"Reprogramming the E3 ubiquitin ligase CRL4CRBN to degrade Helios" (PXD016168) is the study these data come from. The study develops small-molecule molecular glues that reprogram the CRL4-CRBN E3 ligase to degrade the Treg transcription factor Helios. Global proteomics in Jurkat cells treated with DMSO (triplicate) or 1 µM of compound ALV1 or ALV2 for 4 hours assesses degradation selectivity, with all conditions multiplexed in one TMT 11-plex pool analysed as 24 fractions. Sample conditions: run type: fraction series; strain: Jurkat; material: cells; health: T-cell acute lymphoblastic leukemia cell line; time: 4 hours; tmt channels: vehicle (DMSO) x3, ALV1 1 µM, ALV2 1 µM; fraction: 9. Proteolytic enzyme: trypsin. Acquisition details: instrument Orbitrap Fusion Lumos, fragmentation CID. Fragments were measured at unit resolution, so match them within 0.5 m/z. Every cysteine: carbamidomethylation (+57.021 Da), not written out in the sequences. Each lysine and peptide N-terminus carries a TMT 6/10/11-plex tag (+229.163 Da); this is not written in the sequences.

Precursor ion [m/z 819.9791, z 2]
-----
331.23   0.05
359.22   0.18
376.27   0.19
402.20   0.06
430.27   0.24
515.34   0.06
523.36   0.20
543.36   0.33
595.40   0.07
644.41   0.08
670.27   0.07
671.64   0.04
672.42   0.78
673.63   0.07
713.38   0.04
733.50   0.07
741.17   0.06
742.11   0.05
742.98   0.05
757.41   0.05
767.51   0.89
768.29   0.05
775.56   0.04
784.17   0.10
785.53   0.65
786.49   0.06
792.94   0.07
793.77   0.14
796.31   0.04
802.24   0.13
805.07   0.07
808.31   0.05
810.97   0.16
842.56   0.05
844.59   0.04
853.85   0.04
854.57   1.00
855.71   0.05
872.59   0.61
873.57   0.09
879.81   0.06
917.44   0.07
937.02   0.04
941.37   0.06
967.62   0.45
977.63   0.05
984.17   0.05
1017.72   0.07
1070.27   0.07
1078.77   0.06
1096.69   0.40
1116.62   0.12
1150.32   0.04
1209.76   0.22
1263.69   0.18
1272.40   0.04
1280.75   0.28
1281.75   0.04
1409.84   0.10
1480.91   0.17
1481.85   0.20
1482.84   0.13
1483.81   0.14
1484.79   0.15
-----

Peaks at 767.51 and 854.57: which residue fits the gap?
Delta = 87.06; match: serine (S) (residue mass 87.03).

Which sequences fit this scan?
EALEISPFFK
How sure: 99%

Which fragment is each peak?
y1 376.27, y2 523.36, y4 767.51, y5 854.57, y6 967.62, y7 1096.69, y8 1209.76, y9 1280.75, b1 359.22, b2 430.27, b3 543.36, b4 672.42, b5 785.53, b6 872.59, b8 1116.62, b9 1263.69, y7-H2O 1078.77, a1 331.23, a2 402.20, a3 515.34, a4 644.41, a5 757.41, a6 844.59, prec-H2O^2+ 810.97, b5 13C 786.49, y5 13C 855.71, b6 13C 873.57, y9 13C 1281.75

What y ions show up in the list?
y1, y2, y4, y5, y6, y7, y8 and y9.

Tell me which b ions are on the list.
b1, b2, b3, b4, b5, b6, b8 and b9.

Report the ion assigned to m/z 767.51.
You are looking at y4 at m/z 767.51, which corresponds to the last 4 residues (PFFK), charge 1+.

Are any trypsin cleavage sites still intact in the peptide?
No missed cleavages.